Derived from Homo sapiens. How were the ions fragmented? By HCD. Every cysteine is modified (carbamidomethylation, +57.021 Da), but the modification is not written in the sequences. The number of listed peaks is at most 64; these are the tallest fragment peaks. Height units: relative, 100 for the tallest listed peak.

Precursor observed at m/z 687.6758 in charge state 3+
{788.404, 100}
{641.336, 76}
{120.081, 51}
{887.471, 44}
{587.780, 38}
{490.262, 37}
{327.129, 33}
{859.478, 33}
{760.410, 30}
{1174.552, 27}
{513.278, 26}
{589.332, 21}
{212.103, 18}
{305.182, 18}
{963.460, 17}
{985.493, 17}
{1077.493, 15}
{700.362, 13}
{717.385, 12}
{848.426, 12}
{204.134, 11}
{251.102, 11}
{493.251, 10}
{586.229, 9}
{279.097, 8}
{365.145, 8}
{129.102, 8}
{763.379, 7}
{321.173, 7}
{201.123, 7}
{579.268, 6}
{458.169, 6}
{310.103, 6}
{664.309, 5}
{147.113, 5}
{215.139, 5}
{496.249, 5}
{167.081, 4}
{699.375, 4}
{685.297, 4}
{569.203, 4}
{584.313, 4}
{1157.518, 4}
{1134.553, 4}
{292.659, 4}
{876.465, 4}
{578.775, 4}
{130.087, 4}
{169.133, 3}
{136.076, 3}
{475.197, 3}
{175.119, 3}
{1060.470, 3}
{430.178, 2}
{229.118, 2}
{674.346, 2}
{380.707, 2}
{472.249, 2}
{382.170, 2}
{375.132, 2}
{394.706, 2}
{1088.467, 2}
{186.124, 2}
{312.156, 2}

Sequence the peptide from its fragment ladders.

For the precursor at m/z 687.6758 in charge state 3+, the neutral mass is 2060.006 Da.

Start at 19.018 (water plus a proton) and follow the y series from the C-terminus:
y1 147.113: +128.095 = K
y2 204.134: +57.021 = G
y3 305.182: +101.048 = T
y5 490.262: +185.080 = a gap that may be A + N, or G + Q (this step gives no order)
y6 589.332: +99.070 = V
y7 717.385: +128.053 = Q
y8 848.426: +131.041 = M
y9 963.460: +115.034 = D
y10 1077.493: +114.033 = N
y11 1174.552: +97.059 = P
Last y -> MH+ (whole peptide): 886.46 = an unresolved gap

The b series goes from the N-terminus, and its starting value is a proton (1.007):
b? 513.278: +512.271 = an unresolved gap
b? 584.313: +71.035 = A
b? 641.336: +57.023 = G
b? 788.404: +147.068 = F
b? 887.471: +99.067 = V

These steps get as far as [gap 512.271]AGFVPNDMQV[gap 185.080]TGK, leaving the gaps open.

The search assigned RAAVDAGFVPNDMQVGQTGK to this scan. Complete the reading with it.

512.271: RAAVD, 512.271 by calculation
185.080: GQ, 185.080 by calculation
Peptide mass: 2060.011 Da (calculated).

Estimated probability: 99%
Fragment ions: 147.113 (y1 +K), 204.134 (y2 +G), 305.182 (y3 +T), 490.262 (y5 +GQ), 589.332 (y6 +V), 717.385 (y7 +Q), 848.426 (y8 +M), 963.460 (y9 +D), 1077.493 (y10 +N), 1174.552 (y11 +P), 587.780 (y11^2), 513.278 (b5), 584.313 (b6 +A), 292.659 (b6^2), 641.336 (b7 +G), 321.173 (b7^2), 788.404 (b8 +F), 394.706 (b8^2), 887.471 (b9 +V), 129.102 (y1-18), 130.087 (y1-17), 186.124 (y2-18), 472.249 (y5-18), 699.375 (y7-18), 700.362 (y7-17), 1060.470 (y10-17), 1157.518 (y11-17), 578.775 (y11-18^2), 579.268 (y11-17^2), 496.249 (b5-17), 664.309 (b13-17^2), 760.410 (a8), 859.478 (a9), 212.103 (PN internal), 327.129 (PND internal), 375.132 (DMQ internal), 458.169 (PNDM internal), 586.229 (PNDMQ internal), 685.297 (PNDMQV internal), 120.081 (Imm-F)